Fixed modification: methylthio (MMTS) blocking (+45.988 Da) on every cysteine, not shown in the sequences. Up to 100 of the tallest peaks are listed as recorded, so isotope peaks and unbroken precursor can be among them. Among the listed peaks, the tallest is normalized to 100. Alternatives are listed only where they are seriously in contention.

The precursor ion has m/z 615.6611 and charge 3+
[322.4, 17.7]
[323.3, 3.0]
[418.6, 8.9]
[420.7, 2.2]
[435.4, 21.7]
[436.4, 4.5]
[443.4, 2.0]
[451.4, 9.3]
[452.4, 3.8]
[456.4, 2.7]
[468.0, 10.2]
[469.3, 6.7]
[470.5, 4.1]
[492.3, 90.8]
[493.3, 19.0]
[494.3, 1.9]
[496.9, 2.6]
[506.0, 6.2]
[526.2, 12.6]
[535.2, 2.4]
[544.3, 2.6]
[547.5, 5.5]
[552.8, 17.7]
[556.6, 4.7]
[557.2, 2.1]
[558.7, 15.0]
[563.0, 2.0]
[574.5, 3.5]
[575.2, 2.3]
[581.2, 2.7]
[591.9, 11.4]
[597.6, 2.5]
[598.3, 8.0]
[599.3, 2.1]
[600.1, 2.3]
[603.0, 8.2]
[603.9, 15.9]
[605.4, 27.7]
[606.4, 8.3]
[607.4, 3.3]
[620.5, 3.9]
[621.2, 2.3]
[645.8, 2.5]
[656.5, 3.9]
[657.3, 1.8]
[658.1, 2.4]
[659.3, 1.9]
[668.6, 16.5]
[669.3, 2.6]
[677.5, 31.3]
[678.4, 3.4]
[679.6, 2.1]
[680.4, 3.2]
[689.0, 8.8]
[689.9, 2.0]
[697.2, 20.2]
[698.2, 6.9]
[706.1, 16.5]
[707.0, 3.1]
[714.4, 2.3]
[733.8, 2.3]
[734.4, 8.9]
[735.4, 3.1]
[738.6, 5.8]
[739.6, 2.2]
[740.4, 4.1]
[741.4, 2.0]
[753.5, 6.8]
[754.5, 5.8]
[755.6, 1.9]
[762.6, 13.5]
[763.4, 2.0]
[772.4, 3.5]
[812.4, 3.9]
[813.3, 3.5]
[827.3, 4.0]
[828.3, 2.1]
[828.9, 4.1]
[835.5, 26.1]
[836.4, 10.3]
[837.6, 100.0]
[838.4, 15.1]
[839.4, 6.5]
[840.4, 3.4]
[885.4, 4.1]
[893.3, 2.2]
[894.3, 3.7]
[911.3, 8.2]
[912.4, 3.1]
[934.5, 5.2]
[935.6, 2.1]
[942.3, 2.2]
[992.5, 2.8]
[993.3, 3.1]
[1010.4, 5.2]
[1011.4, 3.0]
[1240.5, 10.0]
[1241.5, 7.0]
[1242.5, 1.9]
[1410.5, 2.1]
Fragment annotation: 322.4 y(2), 435.4 y(3), 492.3 y(4), 605.4 y(5), 734.4 y(6), 835.5 y(7), 934.5 y(8), 468.0 y(8)^2, 689.0 y(12)^2, 738.6 y(13)^2, 837.6 y(15)^2, 469.3 b(5), 598.3 b(6), 697.2 b(7), 812.4 b(8), 911.3 b(9), 1010.4 b(10), 1240.5 b(12), 677.5 b(13)^2, 706.1 b(14)^2, 762.6 b(15)^2, 451.4 b(5)-18, 668.6 b(13)-18^2, 436.4 y(3)+i, 452.4 b(5)-18+i, 493.3 y(4)+i, 599.3 b(6)+i, 606.4 y(5)+i, 698.2 b(7)+i, 735.4 y(6)+i, 836.4 y(7)+i, 912.4 b(9)+i, 935.6 y(8)+i, 1011.4 b(10)+i, 1241.5 b(12)+i
Possible sequences: {"GNPTVEVDVVTELGLFR": "99%"}
Chemical formula: C82H133N21O27
Precursor error: -3.5 ppm
Matched intensity: 66%
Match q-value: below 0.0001
Protein match: Enolase (BEMITA_LOCUS13484, A0A7S5HG60)
Taxon: Bemisia tabaci
Order taken from the database: G1-N2, P3-T4, F16-R17

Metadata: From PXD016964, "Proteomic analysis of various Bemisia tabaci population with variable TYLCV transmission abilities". The sample comes from Bemisia tabaci. Sample conditions: material: whole adult insects; medium: cotton seedlings. enzyme=trypsin. Instrument for these spectra: LTQ Orbitrap Velos. Expect fragment mass errors of up to 0.5 m/z.